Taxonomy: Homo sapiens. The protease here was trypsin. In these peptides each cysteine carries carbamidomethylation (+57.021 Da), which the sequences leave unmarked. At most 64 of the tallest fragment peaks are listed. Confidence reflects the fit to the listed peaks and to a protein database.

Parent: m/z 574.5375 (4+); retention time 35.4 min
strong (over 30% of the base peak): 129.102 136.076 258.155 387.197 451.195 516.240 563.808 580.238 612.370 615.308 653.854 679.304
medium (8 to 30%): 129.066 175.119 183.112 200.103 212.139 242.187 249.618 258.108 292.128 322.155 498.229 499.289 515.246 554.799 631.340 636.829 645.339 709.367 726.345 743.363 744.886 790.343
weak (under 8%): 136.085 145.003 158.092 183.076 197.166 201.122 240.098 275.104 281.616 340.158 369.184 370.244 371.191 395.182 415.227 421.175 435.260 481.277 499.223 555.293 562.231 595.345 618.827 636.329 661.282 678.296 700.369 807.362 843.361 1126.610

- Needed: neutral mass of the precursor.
  2294.121 Da, which is the difference m/z − 1.00728 multiplied by 4.

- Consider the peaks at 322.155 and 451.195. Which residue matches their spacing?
  Observed difference: 129.040. Matching residue: glutamate (E). Residue mass: 129.043.

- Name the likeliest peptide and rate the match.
  KLQEIKEQEYQAQVEEM[+15.9949]R, probability 0.99

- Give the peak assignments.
  136.076 -> Y immonium, 158.092 -> y1-NH3, 175.119 -> y1, 200.103 -> internal QA, 240.098 -> internal QE-H2O, 242.187 -> b2, 258.108 -> internal QE, 258.155 -> y2-CH4SO, 281.616 -> y4-H2O++, 292.128 -> internal YQ, 322.155 -> y2, 340.158 -> y5++, 370.244 -> b3, 371.191 -> internal LQE, 387.197 -> y3-CH4SO, 395.182 -> y6-H2O++, 435.260 -> b7++, 451.195 -> y3, 481.277 -> b4-H2O, 499.289 -> b4, 515.246 -> internal KEQE, 516.240 -> y4-CH4SO, 554.799 -> b9-H2O++, 555.293 -> b9-NH3++, 562.231 -> y4-H2O, 563.808 -> b9++, 580.238 -> y4, 595.345 -> b5-NH3, 612.370 -> b5, 615.308 -> y5-CH4SO, 636.329 -> b10-H2O++, 636.829 -> b10-NH3++, 645.339 -> b10++, 679.304 -> y5, 700.369 -> b11-H2O++, 709.367 -> b11++, 743.363 -> y6-CH4SO, 744.886 -> b12++, 790.343 -> y6-NH3, 807.362 -> y6, 1126.610 -> b9

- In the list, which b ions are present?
  b2, b3, b4, b5, b7, b9, b10, b11 and b12.

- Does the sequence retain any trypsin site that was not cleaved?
  Cleavage was missed after K1 and K6, for a total of 2.

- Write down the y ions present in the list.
  y1, y2, y3, y4, y5 and y6.

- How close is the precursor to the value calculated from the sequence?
  The calculated m/z equals 574.5376; accordingly, the error equals -0.2 ppm.